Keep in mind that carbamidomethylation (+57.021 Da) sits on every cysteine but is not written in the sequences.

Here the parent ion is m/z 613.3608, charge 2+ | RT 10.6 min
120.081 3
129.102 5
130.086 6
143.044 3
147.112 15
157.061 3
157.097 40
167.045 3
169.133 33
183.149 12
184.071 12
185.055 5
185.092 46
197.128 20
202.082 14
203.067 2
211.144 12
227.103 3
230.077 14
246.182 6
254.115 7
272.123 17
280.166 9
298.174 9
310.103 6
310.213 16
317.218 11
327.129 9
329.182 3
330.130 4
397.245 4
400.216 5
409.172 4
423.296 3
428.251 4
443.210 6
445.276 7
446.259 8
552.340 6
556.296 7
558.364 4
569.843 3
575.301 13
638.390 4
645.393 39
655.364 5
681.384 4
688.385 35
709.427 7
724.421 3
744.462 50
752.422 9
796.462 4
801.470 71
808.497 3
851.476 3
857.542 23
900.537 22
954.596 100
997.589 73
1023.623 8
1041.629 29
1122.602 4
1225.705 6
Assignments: 954.596 is y9, 744.462 is y7, 185.092 is b2, 157.097 is a2, 645.393 is y6, 1041.629 is y10, 857.542 is y8, 272.123 is b3, 310.213 is int(PLV), 147.112 is y1, 211.144 is int(PL), 183.149 is int(PL-CO), 317.218 is y3, 298.174 is int(SPL), 280.166 is int(SPL-H2O), 1023.623 is y10-H2O, 254.115 is b3-H2O, 445.276 is y4, 246.182 is y2, 130.086 is y1-NH3, 1225.705 is p, 129.102 is y1-H2O, 400.216 is int(SLQA), 638.390 is int(PLVSLQ), 397.245 is int(SPLV), 428.251 is y4-NH3, 558.364 is y5, 569.843 is y11++, 329.182 is int(SLQ)
Best candidate: SPSPLVSLQAVK, probability 99%
Mods: none | Chemical formula: C55H96N14O17 | Matched intensity: 54% | Observed mass: 1224.707 Da | Residues the ladder does not order: none

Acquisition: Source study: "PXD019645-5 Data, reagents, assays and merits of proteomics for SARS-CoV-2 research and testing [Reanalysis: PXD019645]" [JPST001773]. The digestion used trypsin. Acquisition was done on Orbitrap Fusion Lumos.